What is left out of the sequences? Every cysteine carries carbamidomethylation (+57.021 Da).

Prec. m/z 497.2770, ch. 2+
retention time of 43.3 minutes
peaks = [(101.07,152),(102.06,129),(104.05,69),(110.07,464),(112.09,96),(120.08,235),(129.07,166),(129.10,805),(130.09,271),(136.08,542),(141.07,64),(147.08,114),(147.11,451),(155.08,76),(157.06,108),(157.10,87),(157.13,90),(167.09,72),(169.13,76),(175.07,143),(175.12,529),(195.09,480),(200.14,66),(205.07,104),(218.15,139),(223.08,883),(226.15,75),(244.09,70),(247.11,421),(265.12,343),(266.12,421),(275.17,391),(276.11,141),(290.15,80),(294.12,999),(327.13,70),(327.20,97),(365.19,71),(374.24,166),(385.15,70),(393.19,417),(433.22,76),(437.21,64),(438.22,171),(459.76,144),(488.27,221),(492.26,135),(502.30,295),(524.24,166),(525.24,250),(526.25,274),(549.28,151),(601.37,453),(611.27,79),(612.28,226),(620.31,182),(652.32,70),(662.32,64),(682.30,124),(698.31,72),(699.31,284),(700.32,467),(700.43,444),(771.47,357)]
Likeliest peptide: [+27.9949]-GHAVVGAVGAK [90%]
Modifications: formylation on the N-terminus; Monoisotopic mass: 992.5403 Da; Precursor error: -0.9 ppm; Backbone bonds with an ion: 9 of 10; From protein: Integrin alpha-L (Itgal, P24063); Position in protein: 359-369; Species: Mus musculus
Assignments: 101.07 [int(GA-CO)]; 110.07 [Imm-H]; 129.07 [int(GA)]; 129.10 [y1-H2O]; 130.09 [y1-NH3]; 147.11 [y1]; 157.10 [int(VG)]; 195.09 [a2]; 200.14 [y2-H2O]; 205.07 [b2-H2O]; 218.15 [y2]; 223.08 [b2]; 266.12 [a3]; 275.17 [y3]; 276.11 [b3-H2O]; 294.12 [b3]; 327.20 [int(AVVG)]; 365.19 [a4]; 374.24 [y4]; 393.19 [b4]; 488.27 [parent-H2O++]; 492.26 [b5]; 502.30 [y6]; 549.28 [b6]; 601.37 [y7]; 620.31 [b7]; 700.43 [y8]; 771.47 [y9]

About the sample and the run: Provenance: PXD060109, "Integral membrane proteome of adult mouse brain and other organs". The biological source of the sample is Mus musculus. Sample details: genotype: wild type; material: spleen; extract: integral membrane fraction (carbonate-extracted); time: adult. The digestion used trypsin.